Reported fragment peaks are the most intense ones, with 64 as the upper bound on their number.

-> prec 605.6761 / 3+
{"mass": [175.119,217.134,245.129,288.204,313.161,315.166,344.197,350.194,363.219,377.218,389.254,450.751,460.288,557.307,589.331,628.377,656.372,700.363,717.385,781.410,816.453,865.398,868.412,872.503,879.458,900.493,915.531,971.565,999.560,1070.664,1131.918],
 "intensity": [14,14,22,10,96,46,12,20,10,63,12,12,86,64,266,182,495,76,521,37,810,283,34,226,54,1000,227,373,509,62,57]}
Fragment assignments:
  175.119 y1+ +R
  288.204 y2+ +I
  389.254 y3+ +T
  460.288 y4+ +A
  589.331 y5+ +E
  717.385 y6+ +Q
  816.453 y7+ +V
  915.531 y8+ +V
  557.307 b5+
  656.372 b6+ +V
  377.218 b7++ +P
  900.493 b8+ +F
  450.751 b8++
  999.560 b9+ +V
  700.363 y6-NH3+
  350.194 y6-H2O++
  628.377 a6+
  872.503 a8+
  971.565 a9+
  217.134 internal PF-CO
  245.129 internal PF
  344.197 internal VPF
Candidates:
- TRLEGVPFVVQEATIR - 0.99
Elemental formula: C81H135N23O24; Calculated mass: 1814.0050 Da; Mass error: +0.8 ppm; Share of listed intensity explained: 88%; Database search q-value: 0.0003; Source protein: non-specific serine/threonine protein kinase (pknE, A0AAI8ZIU4); Protein positions: 457-472; Measured neutral mass: 1814.006 Da

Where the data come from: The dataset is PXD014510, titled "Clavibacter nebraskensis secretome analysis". Sample organism: Clavibacter nebraskensis NCPPB 2581. Peptides were produced with trypsin as the protease. Data acquired on Q Exactive.